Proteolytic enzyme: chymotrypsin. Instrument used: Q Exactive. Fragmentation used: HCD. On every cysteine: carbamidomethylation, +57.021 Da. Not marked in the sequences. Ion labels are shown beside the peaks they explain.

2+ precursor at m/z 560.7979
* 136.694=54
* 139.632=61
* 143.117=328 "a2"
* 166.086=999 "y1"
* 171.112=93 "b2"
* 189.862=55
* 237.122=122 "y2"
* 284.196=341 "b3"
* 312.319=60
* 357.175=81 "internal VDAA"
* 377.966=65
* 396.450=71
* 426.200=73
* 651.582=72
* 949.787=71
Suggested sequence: GIILDSVDAAF
How sure: fairly confident, 85%
Close rivals: other [doubtful, 15%]
Modifications: none
Monoisotopic mass: 1119.5812 Da
Error: +0.1 ppm
Precursor neutral mass: 1119.581 Da
Residues whose order the peaks leave open: G1-I2, L4-A9